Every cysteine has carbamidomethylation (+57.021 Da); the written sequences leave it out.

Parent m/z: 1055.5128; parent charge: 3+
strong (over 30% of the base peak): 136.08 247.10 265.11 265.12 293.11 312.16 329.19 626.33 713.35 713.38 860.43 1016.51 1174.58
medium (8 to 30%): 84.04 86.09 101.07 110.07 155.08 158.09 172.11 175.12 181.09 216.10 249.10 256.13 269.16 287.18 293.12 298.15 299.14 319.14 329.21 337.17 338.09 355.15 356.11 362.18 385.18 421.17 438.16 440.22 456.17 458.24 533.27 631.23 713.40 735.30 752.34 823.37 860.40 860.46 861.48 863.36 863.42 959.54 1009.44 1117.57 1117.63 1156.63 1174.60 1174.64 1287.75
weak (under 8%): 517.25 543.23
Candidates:
1) EYYEQDEELHQALTQIGTGVFSPAEPGR	high, 90%
Elemental formula: C139H206N36O49 | Monoisotopic mass: 3163.4734 Da | Mass error: +13.6 ppm | Intensity explained: 45% | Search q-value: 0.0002 | Precursor neutral mass: 3163.517 Da | Residues whose order the peaks leave open: E1-Y2, E4-I16, G19-V20, P23-A24, P26-G27
Marked peaks:
136.08	imm. Y
155.08	PG internal
158.09	y1-NH3
175.12	y1
265.12	a2
293.11	b2
312.16	y3-NH3
329.19	y3
421.17	YEQ internal
438.16	b3-H2O
440.22	y4-H2O
456.17	b3
458.24	y4
626.33	y6
713.35	y7
860.43	y8
1016.51	y10
1117.57	y11
1174.58	y12

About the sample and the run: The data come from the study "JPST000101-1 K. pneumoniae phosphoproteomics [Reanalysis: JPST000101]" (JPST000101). The sample was prepared from Klebsiella pneumoniae. For digestion, trypsin was used. The mass spectrometer was TripleTOF 5600.